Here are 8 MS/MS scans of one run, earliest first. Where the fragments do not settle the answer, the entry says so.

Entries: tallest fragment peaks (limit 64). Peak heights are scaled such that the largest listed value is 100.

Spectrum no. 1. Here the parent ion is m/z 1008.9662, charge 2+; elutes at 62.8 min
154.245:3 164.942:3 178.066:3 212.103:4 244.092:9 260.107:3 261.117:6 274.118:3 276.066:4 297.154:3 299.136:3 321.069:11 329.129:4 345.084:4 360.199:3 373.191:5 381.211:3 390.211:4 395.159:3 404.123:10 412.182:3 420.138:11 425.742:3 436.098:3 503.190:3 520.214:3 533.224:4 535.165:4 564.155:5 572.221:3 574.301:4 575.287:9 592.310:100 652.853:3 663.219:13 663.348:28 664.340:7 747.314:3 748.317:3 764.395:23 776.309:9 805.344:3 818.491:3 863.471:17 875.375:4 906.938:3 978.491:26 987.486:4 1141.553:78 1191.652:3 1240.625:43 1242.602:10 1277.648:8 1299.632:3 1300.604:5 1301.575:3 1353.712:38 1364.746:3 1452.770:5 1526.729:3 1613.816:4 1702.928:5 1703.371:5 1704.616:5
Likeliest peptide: GADC(+57.02)C(+57.02)VLVYDVTAPNSFK selected as M+1
Est. probability: 99%
Alternative assignments: none
Modified residues: carbamidomethylation on C4 and carbamidomethylation on C5
Protein: Ras-related protein Rab7 (Rab7, O76742)
Species: Drosophila melanogaster
Residues the ladder does not order: G1-D3, P14-N15, S16-K18
Fragment assignments: 212.103 int PN, 244.092 b3, 260.107 int C(+57.02)V, 276.066 int DC(+57.02), 299.136 int PNS, 321.069 int C(+57.02)C(+57.02), 373.191 int C(+57.02)VL, 381.211 y3, 404.123 b4, 420.138 int C(+57.02)C(+57.02)V, 436.098 int DC(+57.02)C(+57.02), 533.224 int C(+57.02)C(+57.02)VL, 535.165 int DC(+57.02)C(+57.02)V, 564.155 b5, 574.301 y5-H2O, 575.287 y5-NH3, 592.310 y5, 663.219 b6, 663.348 y6, 748.317 a7, 764.395 y7, 776.309 b7, 863.471 y8, 875.375 b8, 978.491 y9, 1141.553 y10, 1240.625 y11, 1353.712 y12, 1452.770 y13

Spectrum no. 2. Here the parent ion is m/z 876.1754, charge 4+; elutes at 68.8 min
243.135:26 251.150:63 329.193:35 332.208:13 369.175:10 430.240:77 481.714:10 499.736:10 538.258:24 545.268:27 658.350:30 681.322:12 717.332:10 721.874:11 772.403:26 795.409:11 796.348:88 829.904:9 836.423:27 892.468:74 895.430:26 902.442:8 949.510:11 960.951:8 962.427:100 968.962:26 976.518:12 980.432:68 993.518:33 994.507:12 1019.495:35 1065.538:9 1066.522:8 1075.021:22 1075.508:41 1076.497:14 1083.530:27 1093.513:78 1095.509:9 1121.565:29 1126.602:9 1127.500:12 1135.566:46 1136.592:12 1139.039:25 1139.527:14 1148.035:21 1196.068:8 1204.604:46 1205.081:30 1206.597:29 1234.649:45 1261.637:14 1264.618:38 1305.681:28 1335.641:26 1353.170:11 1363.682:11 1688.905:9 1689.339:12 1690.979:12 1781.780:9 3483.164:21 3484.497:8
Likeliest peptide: HLVDTDDPSILEQTFMDTHALQTPHLDTPGR selected as M+1
Est. probability: 99%
Alternative assignments: none
Modified residues: none
Protein: [F-actin]-monooxygenase Mical (Mical, Q86BA1)
Species: Drosophila melanogaster
Residues the ladder does not order: H1-L2, V3-D6, P8-S9, P29-R31
Fragment assignments: 243.135 int LE, 251.150 b2, 329.193 y3, 332.208 b3-H2O, 430.240 y4, 481.714 b9-H2O^2, 538.258 b10-H2O^2, 545.268 y5, 658.350 y6, 681.322 b6, 721.874 y13^2, 772.403 y14^2, 795.409 y7, 796.348 b7, 829.904 y15^2, 892.468 y8, 895.430 y16^2, 902.442 y24^3, 962.427 b9-H2O, 968.962 y17^2, 980.432 b9, 993.518 y9, 1019.495 y18^2, 1075.021 y19-NH3^2, 1075.508 b10-H2O, 1083.530 y19^2, 1093.513 b10, 1121.565 y10, 1139.039 y20-H2O^2, 1139.527 y20-NH3^2, 1148.035 y20^2, 1196.068 y21-NH3^2, 1204.604 y21^2, 1206.597 b11, 1234.649 y11, 1305.681 y12, 1335.641 b12, 1353.170 y24^2

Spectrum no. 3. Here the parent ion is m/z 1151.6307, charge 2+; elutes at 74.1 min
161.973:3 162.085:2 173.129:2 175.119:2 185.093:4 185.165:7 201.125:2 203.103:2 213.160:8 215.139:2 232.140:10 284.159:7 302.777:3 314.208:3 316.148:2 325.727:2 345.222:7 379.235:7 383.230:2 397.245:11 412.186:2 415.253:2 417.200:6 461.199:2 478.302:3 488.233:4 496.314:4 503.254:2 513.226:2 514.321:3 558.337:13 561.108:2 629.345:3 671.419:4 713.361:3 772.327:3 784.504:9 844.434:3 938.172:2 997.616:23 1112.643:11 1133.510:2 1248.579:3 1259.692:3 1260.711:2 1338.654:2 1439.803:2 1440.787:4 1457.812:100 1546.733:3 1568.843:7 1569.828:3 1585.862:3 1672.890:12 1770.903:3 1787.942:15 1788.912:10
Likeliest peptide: VITTVDSQPTFDGGVLINVLGR selected as M+1
Est. probability: 99%
Alternative assignments: none
Modified residues: none
Protein: NTF2-related export protein (Ntf-2, Q9VRD6)
Species: Drosophila melanogaster
Residues the ladder does not order: V1-I2, P9-T10, G13-V15, N18-V19
Fragment assignments: 173.129 int TV-CO, 175.119 y1, 185.093 int TT-H2O, 185.165 a2, 201.125 int TV, 203.103 int TT, 213.160 b2, 215.139 int IT, 232.140 y2, 314.208 b3, 316.148 int TVD, 345.222 y3, 397.245 b4-H2O, 415.253 b4, 417.200 int TTVD, 461.199 int PTFD, 496.314 b5-H2O, 514.321 b5, 558.337 y5, 629.345 b6, 671.419 y6, 784.504 y7, 844.434 b8, 997.616 y10, 1112.643 y11, 1259.692 y12, 1439.803 y14-H2O, 1440.787 y14-NH3, 1457.812 y14, 1568.843 y15-NH3, 1585.862 y15, 1672.890 y16, 1770.903 y17-NH3, 1787.942 y17

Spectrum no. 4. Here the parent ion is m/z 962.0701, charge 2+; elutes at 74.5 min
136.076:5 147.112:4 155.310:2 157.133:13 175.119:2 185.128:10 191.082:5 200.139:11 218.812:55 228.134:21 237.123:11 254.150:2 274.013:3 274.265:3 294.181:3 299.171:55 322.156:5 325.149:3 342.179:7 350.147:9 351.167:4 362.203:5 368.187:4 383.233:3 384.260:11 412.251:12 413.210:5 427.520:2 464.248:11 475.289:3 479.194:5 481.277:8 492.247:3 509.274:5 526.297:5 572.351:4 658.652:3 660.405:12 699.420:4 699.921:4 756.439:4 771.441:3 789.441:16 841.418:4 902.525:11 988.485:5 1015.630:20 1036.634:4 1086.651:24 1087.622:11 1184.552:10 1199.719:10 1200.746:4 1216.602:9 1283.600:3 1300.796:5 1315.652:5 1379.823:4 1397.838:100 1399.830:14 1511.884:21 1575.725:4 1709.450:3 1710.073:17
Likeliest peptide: ALNLNPTLALIEK(+57.02)LGGTK
Est. probability: 90%
Alternative assignments: none
Modified residues: carbamidomethylation on K13
Residues the ladder does not order: A1-L2, G15-T17
Fragment assignments: 147.112 y1, 157.133 a2, 185.128 b2, 200.139 int LN-CO, 228.134 int LN, 299.171 b3, 342.179 int NLN, 362.203 y4, 384.260 a4, 412.251 b4, 475.289 y5, 509.274 b5-NH3, 526.297 b5, 660.405 y6, 699.420 y13^2, 699.921 y13^2 M+1, 756.439 y14^2, 771.441 y7-H2O, 789.441 y7, 902.525 y8, 1015.630 y9, 1086.651 y10, 1199.719 y11, 1300.796 y12, 1379.823 y13-H2O, 1397.838 y13, 1511.884 y14

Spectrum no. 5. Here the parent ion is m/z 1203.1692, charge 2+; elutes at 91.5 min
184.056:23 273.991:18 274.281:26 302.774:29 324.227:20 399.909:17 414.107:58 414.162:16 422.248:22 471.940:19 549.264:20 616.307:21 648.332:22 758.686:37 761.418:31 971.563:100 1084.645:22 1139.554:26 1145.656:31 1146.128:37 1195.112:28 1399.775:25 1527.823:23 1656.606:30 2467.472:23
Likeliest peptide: NPPINDLIQSDILPILVEC(+57.02)LK selected as M+1
Est. probability: 80%
Alternative assignments: NPPIN(+0.98)DLIQSDILPILVEC(+57.02)LK (5%)
Protein: Karyopherin alpha 3 (Kap-alpha3, O76522)
Species: Drosophila melanogaster
Fragment assignments for the first candidate: 324.227 int ILP, 549.264 y4, 648.332 y5, 761.418 y6, 971.563 y8, 1084.645 y9, 1145.656 y20^2, 1399.775 y12, 1527.823 y13

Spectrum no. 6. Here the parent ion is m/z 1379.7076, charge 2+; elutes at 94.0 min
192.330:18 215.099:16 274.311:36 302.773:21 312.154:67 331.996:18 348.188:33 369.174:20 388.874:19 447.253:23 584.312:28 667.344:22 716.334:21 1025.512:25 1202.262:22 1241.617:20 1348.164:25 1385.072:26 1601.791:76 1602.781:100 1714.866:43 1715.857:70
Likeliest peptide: EFPVDGALNVLGQFLESNLEHVSNK selected as M+2
Est. probability: 90%
Alternative assignments: none
Modified residues: none
Residues the ladder does not order: E1-A7, L8-V10, G12-E20, S23-K25
Fragment assignments: 312.154 int PVD, 348.188 y3, 369.174 int PVDG, 447.253 y4, 584.312 y5, 716.334 b7, 1601.791 y14, 1602.781 y14 M+1, 1714.866 y15, 1715.857 y15 M+1

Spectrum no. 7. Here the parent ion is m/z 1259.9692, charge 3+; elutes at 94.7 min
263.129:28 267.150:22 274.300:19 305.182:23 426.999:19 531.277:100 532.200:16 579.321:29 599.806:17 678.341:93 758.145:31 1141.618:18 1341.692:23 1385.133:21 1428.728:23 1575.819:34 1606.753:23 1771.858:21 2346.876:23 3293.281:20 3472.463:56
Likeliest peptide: LTNLHLGEQFSDNDLYDLLFSSIVNHIFPEASK selected as M+1
Est. probability: 85%
Alternative assignments: none
Modified residues: none
Residues the ladder does not order: L1-H5, L6-L19, S22-I23, V24-I27, P29-E30, A31-K33
Fragment assignments: 305.182 y3, 531.277 y5, 579.321 b5, 678.341 y6, 1141.618 y10, 1341.692 y12, 1428.728 y13, 1575.819 y14

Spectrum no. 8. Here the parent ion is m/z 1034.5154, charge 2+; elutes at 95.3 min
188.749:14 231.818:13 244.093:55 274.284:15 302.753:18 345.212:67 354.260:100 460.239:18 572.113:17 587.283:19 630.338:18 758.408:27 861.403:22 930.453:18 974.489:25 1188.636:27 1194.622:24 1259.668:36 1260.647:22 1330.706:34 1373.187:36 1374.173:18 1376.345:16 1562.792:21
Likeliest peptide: ENIFTMAATLLAC(+57.02)GIDPTK selected as M+2
Est. probability: 85%
Alternative assignments: none
Modified residues: carbamidomethylation on C13
Protein: Tryptophan--tRNA ligase, mitochondrial (TrpRS-m, Q9VVL8)
Species: Drosophila melanogaster
Residues the ladder does not order: E1-N2, I3-F4, T5-M6, T9-L10, A12-C13, G14-I15, P17-K19
Fragment assignments: 244.093 b2, 345.212 y3, 460.239 y4, 587.283 b5-H2O, 630.338 y6, 861.403 y8, 974.489 y9, 1188.636 y11, 1259.668 y12, 1330.706 y13, 1562.792 y15

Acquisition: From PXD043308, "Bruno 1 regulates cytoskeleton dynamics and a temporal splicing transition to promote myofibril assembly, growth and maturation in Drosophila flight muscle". The analysed material came from Drosophila melanogaster. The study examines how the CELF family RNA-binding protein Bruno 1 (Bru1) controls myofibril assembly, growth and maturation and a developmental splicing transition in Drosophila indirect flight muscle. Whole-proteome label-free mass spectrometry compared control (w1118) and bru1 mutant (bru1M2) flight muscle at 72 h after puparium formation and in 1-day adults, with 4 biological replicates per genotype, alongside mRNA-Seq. Sample details: material: flight muscle. The proteins were cleaved with trypsin. Instrument: Q Exactive HF; fragmentation: HCD.